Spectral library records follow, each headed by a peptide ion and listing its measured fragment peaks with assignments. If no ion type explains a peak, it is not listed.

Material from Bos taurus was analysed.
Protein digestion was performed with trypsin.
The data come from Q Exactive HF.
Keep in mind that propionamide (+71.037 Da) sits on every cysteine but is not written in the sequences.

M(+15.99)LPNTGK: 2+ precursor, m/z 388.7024
- 233.132 999 a2
- 516.277 652 y5
- 70.066 583 P immonium
- 356.704 413 p-CH4SO++
- 74.061 345 T immonium
- 147.113 195 y1
- 129.102 176 y1-H2O
- 258.643 160 y5++
- 305.181 137 y3
- 84.081 132 K-NH3 immonium
- 86.097 111 L/I immonium
- 313.150 79 int. PNT
- 261.127 67 b2
- 130.087 60 y1-NH3
- 204.134 60 y2
Assignment confidence: highly likely

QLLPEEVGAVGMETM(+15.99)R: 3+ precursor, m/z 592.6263
- 740.301 999 y6
- 676.305 964 y6-CH4SO
- 710.366 378 b6
- 552.241 347 y4
- 356.145 275 int. PEE
- 455.213 240 int. PEEV
- 355.233 225 b3
- 619.283 218 y5-CH4SO
- 866.456 216 b8
- 683.287 192 y5
- 937.491 190 b9
- 903.432 179 y9-CH4SO
- 423.197 165 y3
- 839.375 157 y7
Assignment confidence: almost certain

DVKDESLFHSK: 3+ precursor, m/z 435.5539
- 187.108 999 a2
- 129.102 827 y1-H2O
- 518.271 566 y4
- 120.081 476 F immonium
- 285.134 400 b5-H2O++
- 110.071 359 H immonium
- 371.203 342 y3
- 234.145 330 y2
- 545.780 304 y9++
- 259.640 212 y4++
- 147.113 207 y1
- 674.294 194 b6
- 962.451 152 y8
- 631.355 150 y5
- 718.392 143 y6
- 587.268 139 b5
- 397.211 137 y10+++
- 225.097 133 int. HS
- 102.055 125 E immonium
- 215.103 124 b2
- 460.203 123 int. KDES
- 130.086 117 y1-NH3
- 500.258 116 y4-H2O
- 353.191 116 y3-H2O
- 536.774 108 y9-H2O++
- 458.223 102 b4
- 481.732 101 y8++
- 186.105 96 y3++
- 245.077 90 int. DE
- 656.289 89 b6-H2O
- 372.163 88 int. FHS
- 537.266 87 y9-NH3++
- 244.129 85 int. KD
- 217.081 85 int. ES
- 316.182 82 y5++
Assignment confidence: almost certain

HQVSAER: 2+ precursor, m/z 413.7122
- 110.071 999 H immonium
- 561.298 402 y5
- 689.356 295 y6
- 266.125 211 b2
- 249.098 167 b2-NH3
- 175.119 155 y1
- 462.230 134 y4
- 336.177 58 y6-H2O++
- 672.327 43 y6-NH3
- 248.113 40 b2-H2O
- 365.193 36 b3
- 347.182 33 b3-H2O
- 404.707 26 p-H2O++
- 671.343 24 y6-H2O
- 112.087 23 R-NH3 immonium
- 287.135 21 y2-NH3
- 158.092 17 y1-NH3
- 375.197 16 y3
- 231.619 15 y4++
- 101.071 14 Q immonium
- 304.162 13 y2
- 102.055 13 E immonium
Assignment confidence: almost certain